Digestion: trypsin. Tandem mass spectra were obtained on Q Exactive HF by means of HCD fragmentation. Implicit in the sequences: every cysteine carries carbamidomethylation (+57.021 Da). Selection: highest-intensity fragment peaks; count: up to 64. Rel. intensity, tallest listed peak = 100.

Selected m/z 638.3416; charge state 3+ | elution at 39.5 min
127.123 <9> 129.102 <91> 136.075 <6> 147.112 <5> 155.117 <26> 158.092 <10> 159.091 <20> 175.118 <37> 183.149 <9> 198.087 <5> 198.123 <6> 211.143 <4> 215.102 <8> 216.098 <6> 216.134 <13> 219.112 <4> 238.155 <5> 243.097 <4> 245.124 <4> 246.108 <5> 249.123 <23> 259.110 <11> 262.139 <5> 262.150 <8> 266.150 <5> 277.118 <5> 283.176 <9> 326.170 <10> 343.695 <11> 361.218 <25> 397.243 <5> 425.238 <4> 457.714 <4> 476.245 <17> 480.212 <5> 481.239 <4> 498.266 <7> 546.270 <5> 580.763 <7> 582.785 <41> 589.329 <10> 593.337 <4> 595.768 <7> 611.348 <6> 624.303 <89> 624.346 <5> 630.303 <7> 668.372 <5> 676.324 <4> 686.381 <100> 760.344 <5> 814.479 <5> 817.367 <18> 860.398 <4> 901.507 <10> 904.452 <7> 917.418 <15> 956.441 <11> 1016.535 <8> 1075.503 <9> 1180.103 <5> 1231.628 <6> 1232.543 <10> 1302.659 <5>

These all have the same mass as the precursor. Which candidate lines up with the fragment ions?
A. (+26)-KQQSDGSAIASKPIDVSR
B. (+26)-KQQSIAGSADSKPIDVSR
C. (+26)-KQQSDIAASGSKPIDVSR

B

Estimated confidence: very likely
Identified fragments:
* 175.12 = y1
* 262.15 = y2
* 361.22 = y3
* 476.25 = y4
* 589.33 = y5
* 686.38 = y6
* 343.70 = y6^2
* 814.48 = y7
* 901.51 = y8
* 1016.54 = y9
* 1231.63 = y12
* 1302.66 = y13
* 155.12 = b1
* 283.18 = b2
* 498.27 = b4
* 611.35 = b5
* 158.09 = y1-NH3
* 245.12 = y2-NH3
* 668.37 = y6-H2O
* 266.15 = b2-NH3
* 481.24 = b4-NH3
* 593.34 = b5-H2O
* 127.12 = a1
* 198.09 = internal-AGS-H2O
* 216.10 = internal-AGS
* 326.17 = internal-PID
* 425.24 = internal-PIDV